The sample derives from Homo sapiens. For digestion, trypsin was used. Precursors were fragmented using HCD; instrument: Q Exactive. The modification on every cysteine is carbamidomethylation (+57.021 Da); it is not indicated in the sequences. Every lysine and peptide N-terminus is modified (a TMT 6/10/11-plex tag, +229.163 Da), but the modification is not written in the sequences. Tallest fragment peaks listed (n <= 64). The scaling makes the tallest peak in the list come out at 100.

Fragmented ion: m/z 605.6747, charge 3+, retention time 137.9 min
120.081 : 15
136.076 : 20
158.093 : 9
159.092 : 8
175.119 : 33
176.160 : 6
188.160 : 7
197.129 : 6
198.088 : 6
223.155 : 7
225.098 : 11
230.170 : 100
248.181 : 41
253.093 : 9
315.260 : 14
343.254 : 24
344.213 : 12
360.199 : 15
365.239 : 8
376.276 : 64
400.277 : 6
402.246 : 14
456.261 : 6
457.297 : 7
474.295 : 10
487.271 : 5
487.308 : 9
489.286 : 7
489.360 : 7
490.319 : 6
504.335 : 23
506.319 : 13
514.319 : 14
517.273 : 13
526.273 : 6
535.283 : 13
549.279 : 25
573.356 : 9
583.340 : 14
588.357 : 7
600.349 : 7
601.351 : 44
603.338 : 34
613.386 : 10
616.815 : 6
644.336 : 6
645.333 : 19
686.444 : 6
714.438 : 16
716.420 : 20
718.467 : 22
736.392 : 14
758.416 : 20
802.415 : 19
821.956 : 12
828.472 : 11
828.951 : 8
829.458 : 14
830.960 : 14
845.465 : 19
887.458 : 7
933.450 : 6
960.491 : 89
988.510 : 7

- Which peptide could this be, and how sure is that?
  IMELEDHITQK (0.99)

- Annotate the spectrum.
  230.170: cleaved tag
315.260: a1
343.254: b1
376.276: y1
474.295: b2
487.308: y2-NH3
504.335: y2
549.279: b7^2
588.357: y3-NH3
603.338: b3
716.420: b4
718.467: y4
845.465: b5
960.491: b6

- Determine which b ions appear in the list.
  b1, b2, b3, b4, b5, b6 and b7.

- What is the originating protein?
  Golgin subfamily A member 4 (GOLGA4, Q13439), residues 1527 to 1537.

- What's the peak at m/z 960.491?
  m/z 960.491 = b6; the first 6 residues (IMELED), charge 1+.